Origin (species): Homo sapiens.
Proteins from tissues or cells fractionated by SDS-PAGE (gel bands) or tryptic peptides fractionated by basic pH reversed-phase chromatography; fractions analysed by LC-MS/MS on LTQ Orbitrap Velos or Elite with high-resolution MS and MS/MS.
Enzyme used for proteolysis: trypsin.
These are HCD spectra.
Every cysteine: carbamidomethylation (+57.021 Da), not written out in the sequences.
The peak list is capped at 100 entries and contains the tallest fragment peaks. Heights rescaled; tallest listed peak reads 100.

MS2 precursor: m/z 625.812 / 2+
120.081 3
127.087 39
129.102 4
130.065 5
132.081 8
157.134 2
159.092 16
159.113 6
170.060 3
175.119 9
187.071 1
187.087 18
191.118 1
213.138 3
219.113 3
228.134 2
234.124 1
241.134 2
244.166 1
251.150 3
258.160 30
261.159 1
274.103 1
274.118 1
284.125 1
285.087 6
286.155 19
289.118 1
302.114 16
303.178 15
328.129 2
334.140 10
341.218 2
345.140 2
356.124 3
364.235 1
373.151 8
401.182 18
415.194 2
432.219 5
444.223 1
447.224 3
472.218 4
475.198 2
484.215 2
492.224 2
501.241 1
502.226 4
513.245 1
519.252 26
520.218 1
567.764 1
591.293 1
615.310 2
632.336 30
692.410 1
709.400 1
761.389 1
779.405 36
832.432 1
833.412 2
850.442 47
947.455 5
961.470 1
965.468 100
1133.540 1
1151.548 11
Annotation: y1 +R at 175.119 | y3 +GA at 303.178 | y4 +E at 432.219 | y5 +S at 519.252 | y6 +L at 632.336 | y7 +F at 779.405 | y8 +A at 850.442 | y9 +D at 965.468 | y10 +W at 1151.548 | b2 +VW at 286.155 | b3 +D at 401.182 | b4 +A at 472.218 | y4-NH3 at 415.194 | y5-H2O at 501.241 | y5-NH3 at 502.226 | y6-NH3 at 615.310 | y7-H2O at 761.389 | y8-H2O at 832.432 | y8-NH3 at 833.412 | y9-H2O at 947.455 | y10-H2O at 1133.540 | y10-NH3++ at 567.764 | a2 at 258.160 | a4 at 444.223 | internal DA at 187.071 | internal AF-CO at 191.118 | internal AF at 219.113 | internal FL at 261.159 | internal SEG at 274.103 | internal WD-CO at 274.118 | internal WD at 302.114 | internal DAF at 334.140 | internal SEGA at 345.140 | internal WDA at 373.151 | internal DAFL at 447.224 | internal WDAF at 520.218 | imm(F) at 120.081 | imm(W) at 159.092
Call: VWDAFLSEGAR
Match probability: 99%
Modified residues: none
Formula: C57H83N15O17
Explained intensity: 78%
Cleavages seen: 9 of 10
Protein: Carabin (TBC1D10C, Q8IV04)
Observed mass: 1249.609 Da
Stretches of unproven order: G9-A10